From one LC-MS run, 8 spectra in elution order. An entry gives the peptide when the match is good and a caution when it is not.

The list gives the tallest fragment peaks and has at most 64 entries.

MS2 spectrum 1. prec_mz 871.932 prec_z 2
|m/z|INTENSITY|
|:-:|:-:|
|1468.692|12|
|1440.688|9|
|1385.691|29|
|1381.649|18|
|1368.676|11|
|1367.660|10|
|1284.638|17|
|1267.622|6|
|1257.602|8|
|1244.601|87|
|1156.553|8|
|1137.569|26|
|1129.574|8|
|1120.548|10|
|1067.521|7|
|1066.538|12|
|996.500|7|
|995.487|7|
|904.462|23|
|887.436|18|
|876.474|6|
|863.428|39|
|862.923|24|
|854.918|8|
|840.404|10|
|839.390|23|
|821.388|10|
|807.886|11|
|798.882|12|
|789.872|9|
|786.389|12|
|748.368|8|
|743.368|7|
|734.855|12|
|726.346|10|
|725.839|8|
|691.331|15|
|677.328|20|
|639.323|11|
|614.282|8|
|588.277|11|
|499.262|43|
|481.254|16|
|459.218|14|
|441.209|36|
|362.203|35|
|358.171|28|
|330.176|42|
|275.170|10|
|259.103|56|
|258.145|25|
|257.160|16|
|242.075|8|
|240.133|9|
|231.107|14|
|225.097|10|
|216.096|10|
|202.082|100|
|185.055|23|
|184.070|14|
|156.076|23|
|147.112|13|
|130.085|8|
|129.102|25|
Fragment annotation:
- 147.112: y1
- 275.170: y2
- 362.203: y3
- 499.262: y4
- 614.282: y5
- 839.390: y7
- 995.487: y8
- 1066.538: y9
- 1137.569: y10
- 1284.638: y11
- 1385.691: y12
- 202.082: b2
- 259.103: b3
- 358.171: b4
- 459.218: b5
- 677.328: b7
- 748.368: b8
- 904.462: b9
- 1129.574: b11
- 1244.601: b12
- 1381.649: b13
- 691.331: b13 2+
- 1468.692: b14
- 734.855: b14 2+
- 798.882: b15 2+
- 129.102: y1-H2O
- 130.085: y1-NH3
- 257.160: y2-H2O
- 258.145: y2-NH3
- 481.254: y4-H2O
- 821.388: y7-H2O
- 1120.548: y10-NH3
- 1267.622: y11-NH3
- 1367.660: y12-H2O
- 1368.676: y12-NH3
- 184.070: b2-H2O
- 441.209: b5-H2O
- 588.277: b6-H2O
- 887.436: b9-NH3
- 725.839: b14-H2O 2+
- 726.346: b14-NH3 2+
- 789.872: b15-H2O 2+
- 231.107: a3
- 330.176: a4
- 1440.688: a14
- 862.923: precursor-H2O 2+
- 863.428: precursor-NH3 2+
- 216.096: int(SQ)
- 225.097: int(HS)
Candidate sequences:
#1 (+57.02)-SGGVTFAARPQDHSQK (0.75)

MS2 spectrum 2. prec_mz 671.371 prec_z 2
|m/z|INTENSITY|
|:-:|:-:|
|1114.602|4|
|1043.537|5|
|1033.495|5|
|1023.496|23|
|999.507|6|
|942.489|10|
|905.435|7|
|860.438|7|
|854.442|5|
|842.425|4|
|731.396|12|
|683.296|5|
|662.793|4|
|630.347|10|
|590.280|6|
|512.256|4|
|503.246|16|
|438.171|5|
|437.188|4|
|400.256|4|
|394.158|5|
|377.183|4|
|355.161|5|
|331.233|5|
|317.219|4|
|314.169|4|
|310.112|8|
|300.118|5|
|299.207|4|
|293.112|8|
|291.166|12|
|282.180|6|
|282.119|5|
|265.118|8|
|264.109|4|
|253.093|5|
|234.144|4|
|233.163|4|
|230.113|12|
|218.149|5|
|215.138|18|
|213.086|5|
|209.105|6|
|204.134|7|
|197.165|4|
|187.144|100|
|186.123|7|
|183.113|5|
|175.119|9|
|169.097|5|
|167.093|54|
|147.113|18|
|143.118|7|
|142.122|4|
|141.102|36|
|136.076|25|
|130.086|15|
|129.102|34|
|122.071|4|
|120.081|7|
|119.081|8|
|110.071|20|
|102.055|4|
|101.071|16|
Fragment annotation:
- 147.113: y1
- 942.489: y8
- 1043.537: y9
- 299.207: b2
- 400.256: b3
- 129.102: y1-H2O
- 130.086: y1-NH3
- 282.180: b2-NH3
- 101.071: Imm-Q
- 102.055: Imm-E
Candidate sequences:
#1 K(+57.02)LTPEQAEQIK (0.30)
#2 (+57.02)-KLTPEQAEQIK (0.10)

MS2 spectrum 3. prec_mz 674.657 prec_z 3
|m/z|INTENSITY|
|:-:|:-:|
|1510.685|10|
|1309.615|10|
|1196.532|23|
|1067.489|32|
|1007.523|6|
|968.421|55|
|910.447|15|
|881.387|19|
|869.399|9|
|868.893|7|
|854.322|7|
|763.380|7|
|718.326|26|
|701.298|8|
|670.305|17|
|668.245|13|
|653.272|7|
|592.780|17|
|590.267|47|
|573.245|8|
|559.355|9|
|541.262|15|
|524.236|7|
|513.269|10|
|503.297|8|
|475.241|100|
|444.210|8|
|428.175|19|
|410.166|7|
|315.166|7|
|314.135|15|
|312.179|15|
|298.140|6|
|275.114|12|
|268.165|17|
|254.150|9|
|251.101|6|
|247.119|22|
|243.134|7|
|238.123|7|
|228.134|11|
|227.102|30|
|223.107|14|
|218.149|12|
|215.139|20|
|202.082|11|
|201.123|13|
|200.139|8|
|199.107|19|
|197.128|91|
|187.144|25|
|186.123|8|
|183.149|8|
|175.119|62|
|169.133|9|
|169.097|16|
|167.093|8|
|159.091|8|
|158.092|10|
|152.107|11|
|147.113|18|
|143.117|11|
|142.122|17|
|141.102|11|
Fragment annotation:
- 175.119: y1
- 312.179: y2
- 475.241: y3
- 238.123: y3 2+
- 590.267: y4
- 718.326: y5
- 881.387: y6
- 968.421: y7
- 1067.489: y8
- 1196.532: y9
- 1309.615: y10
- 1510.685: y12
- 868.893: y14 2+
- 215.139: b2
- 158.092: y1-NH3
- 573.245: y4-NH3
- 701.298: y5-NH3
- 197.128: b2-H2O
- 268.165: b3-H2O
- 187.144: a2
- 141.102: int(AP-CO)
- 169.097: int(AP)
- 199.107: int(PE-CO)
- 200.139: int(NL-CO)
- 202.082: int(SN)
- 223.107: int(SY-CO)
- 227.102: int(PE)
- 228.134: int(NL)
- 243.134: int(LE)
- 251.101: int(SY)
- 298.140: int(APE)
- 314.135: int(PES)
- 315.166: int(SNL)
- 428.175: int(PESN)
- 444.210: int(ESNL)
- 541.262: int(PESNL)
- 670.305: int(PESNLE)
- 869.399: y14 2+ M+1
Candidate sequences:
#1 LTAPESNLEVSYQN(+0.98)YHR (0.99)

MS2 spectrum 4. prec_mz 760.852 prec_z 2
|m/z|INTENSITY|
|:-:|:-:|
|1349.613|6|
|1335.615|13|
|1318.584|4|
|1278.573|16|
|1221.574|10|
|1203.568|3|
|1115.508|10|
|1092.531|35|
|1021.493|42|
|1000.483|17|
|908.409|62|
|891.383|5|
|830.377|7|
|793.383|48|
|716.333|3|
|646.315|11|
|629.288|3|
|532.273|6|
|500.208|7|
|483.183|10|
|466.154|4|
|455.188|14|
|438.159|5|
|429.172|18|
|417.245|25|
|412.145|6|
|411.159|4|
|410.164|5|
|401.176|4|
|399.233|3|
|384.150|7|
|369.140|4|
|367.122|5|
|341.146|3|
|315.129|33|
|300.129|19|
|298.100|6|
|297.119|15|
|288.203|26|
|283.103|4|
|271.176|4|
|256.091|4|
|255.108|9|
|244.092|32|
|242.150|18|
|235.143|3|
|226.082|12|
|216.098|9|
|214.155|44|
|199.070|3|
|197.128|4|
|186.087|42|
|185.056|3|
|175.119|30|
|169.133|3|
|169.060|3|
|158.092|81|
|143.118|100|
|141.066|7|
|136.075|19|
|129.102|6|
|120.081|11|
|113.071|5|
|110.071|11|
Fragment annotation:
- 175.119: y1
- 288.203: y2
- 417.245: y3
- 532.273: y4
- 646.315: y5
- 793.383: y6
- 908.409: y7
- 1021.493: y8
- 1092.531: y9
- 1221.574: y10
- 1335.615: y11
- 186.087: b2
- 300.129: b3
- 429.172: b4
- 500.208: b5
- 271.176: y2-NH3
- 399.233: y3-H2O
- 629.288: y5-NH3
- 891.383: y7-NH3
- 1203.568: y10-H2O
- 1318.584: y11-NH3
- 283.103: b3-NH3
- 411.159: b4-H2O
- 412.145: b4-NH3
- 483.183: b5-NH3
- 158.092: a2
- 401.176: a4
- 216.098: int(NE-CO)
- 226.082: int(NE-H2O)
- 244.092: int(NE)
- 297.119: int(ANE-H2O)
- 315.129: int(ANE)
- 120.081: Imm-F
Candidate sequences:
#1 (+57.02)-GANEAIDFNDELR (0.45)

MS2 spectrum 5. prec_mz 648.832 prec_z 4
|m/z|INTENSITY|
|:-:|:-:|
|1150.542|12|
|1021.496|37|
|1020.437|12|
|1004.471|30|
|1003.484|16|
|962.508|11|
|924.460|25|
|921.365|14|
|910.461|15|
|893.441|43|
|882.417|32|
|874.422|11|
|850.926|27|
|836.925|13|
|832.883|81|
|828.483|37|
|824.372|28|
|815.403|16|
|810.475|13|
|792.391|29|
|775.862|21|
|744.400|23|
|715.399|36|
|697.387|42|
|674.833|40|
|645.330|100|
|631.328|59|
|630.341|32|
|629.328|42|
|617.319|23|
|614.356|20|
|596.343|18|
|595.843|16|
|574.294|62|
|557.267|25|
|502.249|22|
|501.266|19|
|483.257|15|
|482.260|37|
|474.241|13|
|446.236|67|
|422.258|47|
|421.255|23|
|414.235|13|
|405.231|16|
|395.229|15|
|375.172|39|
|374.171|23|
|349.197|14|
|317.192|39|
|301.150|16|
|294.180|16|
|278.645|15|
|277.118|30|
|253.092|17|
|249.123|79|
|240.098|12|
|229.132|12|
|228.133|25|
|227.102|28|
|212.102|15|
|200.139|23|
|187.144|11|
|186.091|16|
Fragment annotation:
- 317.192: y3
- 446.236: y4
- 574.294: y5
- 645.330: y6
- 744.400: y7
- 962.508: y9
- 617.319: y11 2+
- 674.833: y12 2+
- 775.862: y14 2+
- 832.883: y15 2+
- 882.417: y16 2+
- 301.150: b3
- 414.235: b4
- 501.266: b5
- 614.356: b6
- 715.399: b7
- 828.483: b8
- 815.403: b15 2+
- 850.926: b16 2+
- 924.460: b17 2+
- 229.132: y2-NH3
- 557.267: y5-NH3
- 278.645: y5-H2O 2+
- 824.372: y15-NH3 2+
- 483.257: b5-H2O
- 596.343: b6-H2O
- 697.387: b7-H2O
- 349.197: b7-H2O 2+
- 810.475: b8-H2O
Candidate sequences:
#1 KGDISITLVNSDDRDAFVAQEAAR via the M+1 peak (0.99)

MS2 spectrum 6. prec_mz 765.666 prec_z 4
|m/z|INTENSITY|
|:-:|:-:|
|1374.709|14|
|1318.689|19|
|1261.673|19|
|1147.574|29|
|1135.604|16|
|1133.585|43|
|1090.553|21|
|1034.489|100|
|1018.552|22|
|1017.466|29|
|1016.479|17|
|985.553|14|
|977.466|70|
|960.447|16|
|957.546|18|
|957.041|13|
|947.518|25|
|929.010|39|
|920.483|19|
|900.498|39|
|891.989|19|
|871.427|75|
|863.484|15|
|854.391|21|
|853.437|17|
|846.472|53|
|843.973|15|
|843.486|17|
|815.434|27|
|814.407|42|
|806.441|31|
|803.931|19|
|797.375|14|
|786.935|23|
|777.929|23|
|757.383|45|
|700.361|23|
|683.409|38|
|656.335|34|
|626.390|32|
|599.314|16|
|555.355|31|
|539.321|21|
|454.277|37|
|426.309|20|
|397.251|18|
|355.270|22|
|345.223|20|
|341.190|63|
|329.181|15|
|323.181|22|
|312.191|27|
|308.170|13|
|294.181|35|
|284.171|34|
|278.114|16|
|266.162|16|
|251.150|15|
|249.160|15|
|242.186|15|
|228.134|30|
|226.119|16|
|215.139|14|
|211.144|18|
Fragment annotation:
- 341.190: y2
- 454.277: y3
- 656.335: y5
- 757.383: y6
- 871.427: y7
- 1034.489: y8
- 1147.574: y9
- 1374.709: y11
- 242.186: b2
- 355.270: b3
- 426.309: b4
- 555.355: b5
- 626.390: b6
- 683.409: b7
- 846.472: b8
- 947.518: b9
- 1018.552: b10
- 1133.585: b11
- 1261.673: b12
- 786.935: b15 2+
- 900.498: b17 2+
- 957.041: b18 2+
- 323.181: y2-H2O
- 1016.479: y8-H2O
- 1017.466: y8-NH3
- 777.929: b15-H2O 2+
- 891.989: b17-NH3 2+
- 211.144: int(PL)
- 215.139: int(LT)
- 228.134: int(IN)
- 278.114: int(YN)
- 294.181: int(PLT-H2O)
- 308.170: int(LH(+57.02))
- 312.191: int(PLT)
- 329.181: int(TIN)
- 539.321: int(PLTIN)
- 957.546: b18 2+ M+1
Candidate sequences:
#1 KLLAEAGYTADKPLTINLLYNTSDLH(+57.02)K (0.65)

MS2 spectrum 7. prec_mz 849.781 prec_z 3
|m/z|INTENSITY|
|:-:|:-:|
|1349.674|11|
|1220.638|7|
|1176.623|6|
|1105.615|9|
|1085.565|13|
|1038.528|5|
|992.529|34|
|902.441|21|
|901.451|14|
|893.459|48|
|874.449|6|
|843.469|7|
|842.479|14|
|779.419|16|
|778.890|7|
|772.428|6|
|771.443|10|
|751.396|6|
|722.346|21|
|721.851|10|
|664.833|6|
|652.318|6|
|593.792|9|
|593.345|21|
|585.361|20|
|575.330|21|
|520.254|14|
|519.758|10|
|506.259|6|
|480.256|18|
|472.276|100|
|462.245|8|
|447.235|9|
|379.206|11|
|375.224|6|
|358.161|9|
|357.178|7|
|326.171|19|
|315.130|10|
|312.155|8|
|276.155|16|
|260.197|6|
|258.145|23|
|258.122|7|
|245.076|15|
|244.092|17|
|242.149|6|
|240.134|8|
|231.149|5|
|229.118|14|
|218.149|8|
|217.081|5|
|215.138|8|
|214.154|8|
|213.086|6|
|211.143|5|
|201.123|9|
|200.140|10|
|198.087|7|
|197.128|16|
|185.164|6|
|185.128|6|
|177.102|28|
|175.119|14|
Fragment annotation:
- 276.155: y2
- 375.224: y3
- 472.276: y4
- 585.361: y5
- 771.443: y6
- 842.479: y7
- 1085.565: y9
- 721.851: y12 2+
- 242.149: b2
- 379.206: b3
- 480.256: b4
- 593.345: b5
- 779.419: b6
- 893.459: b7
- 447.235: b7 2+
- 992.529: b8
- 1105.615: b9
- 1220.638: b10
- 1349.674: b11
- 1038.528: b17 2+
- 258.145: y2-H2O
- 462.245: b4-H2O
- 575.330: b5-H2O
- 214.154: a2
- 197.128: int(PV)
- 201.123: int(LD-CO)
- 211.143: int(LP)
- 215.138: int(TL)
- 217.081: int(DE-CO)
- 229.118: int(LD)
- 244.092: int(DQ)
- 245.076: int(DE)
- 258.122: int(AW)
- 315.130: int(DQA)
- 326.171: int(PVE)
- 357.178: int(LDQ)
- 358.161: int(LDE)
Candidate sequences:
#1 (+57.02)-AIHTLWNVLDELDQAWLPVEK (0.60)
#2 AIH(+57.02)TLWNVLDELDQAWLPVEK (0.10)

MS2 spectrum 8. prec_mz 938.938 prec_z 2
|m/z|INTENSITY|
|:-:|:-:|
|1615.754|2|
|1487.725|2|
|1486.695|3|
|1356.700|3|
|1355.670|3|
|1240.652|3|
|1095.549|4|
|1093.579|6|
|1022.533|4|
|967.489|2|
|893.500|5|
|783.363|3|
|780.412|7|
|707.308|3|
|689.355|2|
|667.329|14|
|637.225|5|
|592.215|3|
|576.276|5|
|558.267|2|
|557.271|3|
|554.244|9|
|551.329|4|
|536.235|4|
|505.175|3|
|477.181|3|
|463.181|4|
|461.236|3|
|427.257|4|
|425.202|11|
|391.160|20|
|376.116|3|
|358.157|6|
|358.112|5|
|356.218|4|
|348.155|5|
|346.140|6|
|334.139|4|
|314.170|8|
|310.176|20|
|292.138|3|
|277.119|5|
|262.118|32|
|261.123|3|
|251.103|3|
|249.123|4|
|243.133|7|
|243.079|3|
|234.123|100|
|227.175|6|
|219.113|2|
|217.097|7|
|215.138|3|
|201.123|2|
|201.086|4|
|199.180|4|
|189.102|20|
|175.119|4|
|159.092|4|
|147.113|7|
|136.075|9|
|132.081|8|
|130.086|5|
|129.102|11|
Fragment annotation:
- 147.113: y1
- 310.176: y2
- 425.202: y3
- 554.244: y4
- 667.329: y5
- 780.412: y6
- 893.500: y7
- 1022.533: y8
- 1093.579: y9
- 1240.652: y10
- 1355.670: y11
- 1615.754: y13
- 262.118: b2
- 391.160: b3
- 637.225: b5
- 129.102: y1-H2O
- 130.086: y1-NH3
- 536.235: y4-H2O
- 234.123: a2
- 199.180: int(LL-CO)
- 201.086: int(AE)
- 215.138: int(EL-CO)
- 219.113: int(FA)
- 227.175: int(LL)
- 243.133: int(EL)
- 249.123: int(FE-CO)
- 277.119: int(FE)
- 314.170: int(AEL)
- 334.139: int(DFA)
- 348.155: int(FAE)
- 356.218: int(ELL)
- 376.116: int(EMD)
- 427.257: int(AELL)
- 461.236: int(FAEL)
- 463.181: int(DFAE)
- 136.075: Imm-Y
Candidate sequences:
#1 (+57.02)-GFEMDFAELLLEDYK (0.70)

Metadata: The sample comes from Escherichia coli. Protein digestion was performed with trypsin. These are HCD spectra acquired on Q Exactive.